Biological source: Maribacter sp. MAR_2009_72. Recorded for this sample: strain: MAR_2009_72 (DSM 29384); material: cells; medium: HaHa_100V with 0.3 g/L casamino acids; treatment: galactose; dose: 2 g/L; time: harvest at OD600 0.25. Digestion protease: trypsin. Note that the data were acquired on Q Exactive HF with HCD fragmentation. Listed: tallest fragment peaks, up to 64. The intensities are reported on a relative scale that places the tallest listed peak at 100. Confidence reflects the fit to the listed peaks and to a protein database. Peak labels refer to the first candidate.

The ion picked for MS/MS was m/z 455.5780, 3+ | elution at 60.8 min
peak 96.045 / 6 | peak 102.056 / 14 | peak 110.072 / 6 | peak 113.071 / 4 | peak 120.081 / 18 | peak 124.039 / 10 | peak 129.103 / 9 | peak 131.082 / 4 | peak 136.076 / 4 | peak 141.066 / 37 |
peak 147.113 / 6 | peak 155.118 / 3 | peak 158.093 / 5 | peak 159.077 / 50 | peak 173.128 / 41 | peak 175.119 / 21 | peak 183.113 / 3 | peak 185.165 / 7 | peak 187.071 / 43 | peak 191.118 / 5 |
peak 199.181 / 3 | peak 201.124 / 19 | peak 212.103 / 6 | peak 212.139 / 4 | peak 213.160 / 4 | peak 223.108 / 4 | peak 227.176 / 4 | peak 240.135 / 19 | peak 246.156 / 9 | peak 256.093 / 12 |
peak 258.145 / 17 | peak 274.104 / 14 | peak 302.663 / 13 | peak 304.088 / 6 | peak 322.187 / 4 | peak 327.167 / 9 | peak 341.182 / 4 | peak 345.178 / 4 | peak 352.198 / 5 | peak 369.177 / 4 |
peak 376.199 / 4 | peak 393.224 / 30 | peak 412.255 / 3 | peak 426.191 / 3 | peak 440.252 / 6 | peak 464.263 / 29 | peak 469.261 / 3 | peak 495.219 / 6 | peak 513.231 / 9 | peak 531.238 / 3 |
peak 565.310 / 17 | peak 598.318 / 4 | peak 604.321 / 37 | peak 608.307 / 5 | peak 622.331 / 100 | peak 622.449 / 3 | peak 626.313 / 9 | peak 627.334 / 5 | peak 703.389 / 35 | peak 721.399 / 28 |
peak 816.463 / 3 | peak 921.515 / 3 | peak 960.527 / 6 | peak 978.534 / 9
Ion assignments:
y1 +R: 175.119
y2 +A: 246.156
y3 +F: 393.224
y4 +A: 464.263
y5 +T: 565.310
y6 +G: 622.331
y7 +V: 721.399
y9 +SI: 921.515
y10 +G: 978.534
b2 +GE: 187.071
b3 +S: 274.104
b6 +LGS: 531.238
y1-NH3: 158.093
y3-NH3: 376.199
y6-H2O: 604.321
y6-H2O²⁺: 302.663
y7-H2O: 703.389
y7-H2O²⁺: 352.198
y10-H2O: 960.527
b3-H2O: 256.093
b4-H2O: 369.177
b6-H2O: 513.231
b7-H2O: 626.313
a2: 159.077
SL-CO internal: 173.128
SL-H2O internal: 183.113
IV-CO internal: 185.165
SL internal: 201.124
IV internal: 213.160
SLG-H2O internal: 240.135
SLG internal: 258.145
SLGS internal: 345.178
immonium E: 102.056
immonium F: 120.081
Assignment: GESLGSIVGTAFAR - 0.99
Modifications: none
Theoretical neutral mass: 1363.7096 Da
Matched intensity: 78%
Bonds covered: 12 of 13
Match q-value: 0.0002
Order not fixed by the main ion series: G1-E2